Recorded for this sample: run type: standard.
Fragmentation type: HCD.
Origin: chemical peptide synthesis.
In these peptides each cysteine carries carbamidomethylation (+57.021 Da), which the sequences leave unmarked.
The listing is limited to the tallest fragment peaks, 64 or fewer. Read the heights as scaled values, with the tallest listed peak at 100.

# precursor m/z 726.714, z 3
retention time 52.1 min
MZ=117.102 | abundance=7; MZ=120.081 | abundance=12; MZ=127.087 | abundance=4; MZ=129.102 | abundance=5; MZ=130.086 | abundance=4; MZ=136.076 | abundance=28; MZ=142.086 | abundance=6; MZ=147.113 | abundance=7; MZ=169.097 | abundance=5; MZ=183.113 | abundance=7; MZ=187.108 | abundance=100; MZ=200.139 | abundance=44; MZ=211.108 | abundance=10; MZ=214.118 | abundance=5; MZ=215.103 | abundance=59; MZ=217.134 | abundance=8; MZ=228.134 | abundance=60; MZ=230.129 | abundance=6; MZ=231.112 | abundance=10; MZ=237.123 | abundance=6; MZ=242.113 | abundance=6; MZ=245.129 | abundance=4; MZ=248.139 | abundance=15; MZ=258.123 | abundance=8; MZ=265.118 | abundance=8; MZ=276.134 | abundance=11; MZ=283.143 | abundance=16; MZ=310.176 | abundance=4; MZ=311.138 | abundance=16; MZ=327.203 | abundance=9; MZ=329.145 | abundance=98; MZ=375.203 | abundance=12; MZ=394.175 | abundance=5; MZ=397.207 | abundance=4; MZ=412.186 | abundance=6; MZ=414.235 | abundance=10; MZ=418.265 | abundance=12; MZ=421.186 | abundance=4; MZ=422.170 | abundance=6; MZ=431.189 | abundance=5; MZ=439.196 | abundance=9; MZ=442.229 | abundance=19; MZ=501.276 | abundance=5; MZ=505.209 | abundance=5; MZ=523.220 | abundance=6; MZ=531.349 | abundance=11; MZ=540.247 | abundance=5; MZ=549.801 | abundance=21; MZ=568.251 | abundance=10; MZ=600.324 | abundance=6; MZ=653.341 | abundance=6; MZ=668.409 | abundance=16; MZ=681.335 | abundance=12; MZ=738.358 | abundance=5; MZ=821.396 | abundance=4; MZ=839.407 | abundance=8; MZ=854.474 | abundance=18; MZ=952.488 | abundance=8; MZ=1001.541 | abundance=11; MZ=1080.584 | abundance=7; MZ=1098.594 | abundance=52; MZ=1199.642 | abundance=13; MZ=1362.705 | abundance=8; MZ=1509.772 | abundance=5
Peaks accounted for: 120.08 -> imm F; 129.10 -> y1-18; 130.09 -> y1-17; 136.08 -> imm Y; 147.11 -> y1; 187.11 -> a2; 200.14 -> int(NI-28); 214.12 -> int(VN); 215.10 -> b2; 217.13 -> int(PF-28); 228.13 -> int(NI); 237.12 -> int(YT-28); 245.13 -> int(PF); 248.14 -> int(QF-28); 265.12 -> int(YT); 276.13 -> int(QF); 311.14 -> b3-18; 327.20 -> int(VNI); 329.15 -> b3; 375.20 -> int(VQF); 394.18 -> int(FYT-18); 412.19 -> int(FYT); 414.24 -> a4; 418.27 -> y4; 439.20 -> int(QFY); 442.23 -> b4; 501.28 -> y9^2; 531.35 -> y5; 540.25 -> int(QFYT); 549.80 -> y10^2; 568.25 -> int(PFGEH); 600.32 -> y11^2; 668.41 -> y6; 681.34 -> int(PFGEHL); 854.47 -> y8; 1001.54 -> y9; 1080.58 -> y10-18; 1098.59 -> y10; 1199.64 -> y11; 1362.71 -> y12; 1509.77 -> y13
Sequence: DVNIVQFYTPFGEHLGTLK, 99%
Mods: none; Molecular formula: C102H152N24O29; Theoretical neutral mass: 2177.1157 Da; Intensity explained: 84%; Bonds covered: 13 of 18; Measured neutral mass: 2177.120 Da; Order not shown by the fragments: D1-V2, V5-Q6, G12-E13, G16-L18